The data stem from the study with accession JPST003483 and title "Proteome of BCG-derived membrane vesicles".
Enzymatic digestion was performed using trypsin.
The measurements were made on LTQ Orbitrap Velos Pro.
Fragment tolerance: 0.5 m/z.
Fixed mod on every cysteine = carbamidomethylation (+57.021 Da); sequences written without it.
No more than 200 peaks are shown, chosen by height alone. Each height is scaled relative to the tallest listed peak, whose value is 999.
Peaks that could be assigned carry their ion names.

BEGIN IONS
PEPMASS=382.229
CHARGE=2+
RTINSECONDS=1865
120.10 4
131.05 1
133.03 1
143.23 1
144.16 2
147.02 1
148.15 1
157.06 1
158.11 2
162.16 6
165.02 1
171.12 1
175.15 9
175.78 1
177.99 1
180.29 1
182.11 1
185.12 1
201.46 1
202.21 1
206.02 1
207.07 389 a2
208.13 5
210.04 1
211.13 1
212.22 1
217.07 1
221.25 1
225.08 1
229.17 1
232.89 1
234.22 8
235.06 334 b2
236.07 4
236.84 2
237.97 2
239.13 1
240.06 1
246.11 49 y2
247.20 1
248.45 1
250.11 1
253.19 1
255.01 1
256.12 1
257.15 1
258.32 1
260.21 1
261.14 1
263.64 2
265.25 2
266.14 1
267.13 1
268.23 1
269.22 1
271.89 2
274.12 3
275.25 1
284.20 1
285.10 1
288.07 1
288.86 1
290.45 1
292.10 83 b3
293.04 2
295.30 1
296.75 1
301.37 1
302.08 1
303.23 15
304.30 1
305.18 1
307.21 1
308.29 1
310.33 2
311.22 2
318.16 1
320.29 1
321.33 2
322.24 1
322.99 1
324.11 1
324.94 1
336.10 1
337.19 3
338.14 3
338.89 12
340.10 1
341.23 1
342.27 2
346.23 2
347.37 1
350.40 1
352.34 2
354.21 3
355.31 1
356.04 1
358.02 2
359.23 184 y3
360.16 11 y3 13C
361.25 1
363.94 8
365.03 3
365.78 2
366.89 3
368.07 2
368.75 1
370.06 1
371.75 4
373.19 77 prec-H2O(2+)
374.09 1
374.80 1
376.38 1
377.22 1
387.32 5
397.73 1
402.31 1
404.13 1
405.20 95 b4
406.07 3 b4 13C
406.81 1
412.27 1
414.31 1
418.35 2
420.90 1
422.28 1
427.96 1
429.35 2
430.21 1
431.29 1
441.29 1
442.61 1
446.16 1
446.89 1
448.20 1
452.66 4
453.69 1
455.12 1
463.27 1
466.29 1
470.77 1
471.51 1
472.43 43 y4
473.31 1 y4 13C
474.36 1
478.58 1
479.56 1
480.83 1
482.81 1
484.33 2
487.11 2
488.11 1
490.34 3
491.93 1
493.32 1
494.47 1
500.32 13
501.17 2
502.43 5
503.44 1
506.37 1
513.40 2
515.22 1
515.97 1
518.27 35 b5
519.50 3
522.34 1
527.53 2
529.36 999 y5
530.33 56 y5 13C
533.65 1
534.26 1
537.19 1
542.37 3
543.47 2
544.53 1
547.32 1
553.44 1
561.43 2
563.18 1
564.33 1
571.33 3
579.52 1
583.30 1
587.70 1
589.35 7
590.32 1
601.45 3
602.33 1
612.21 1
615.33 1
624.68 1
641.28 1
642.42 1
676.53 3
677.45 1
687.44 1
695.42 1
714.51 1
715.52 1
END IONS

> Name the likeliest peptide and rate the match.
SFGLLAR [almost certain, 99%]

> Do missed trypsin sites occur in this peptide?
No missed cleavages.

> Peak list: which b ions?
b2, b3, b4 and b5.

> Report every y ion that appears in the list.
y2, y3, y4 and y5.

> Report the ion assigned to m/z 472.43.
m/z 472.43: y4, the last 4 residues (LLAR), charge 1+.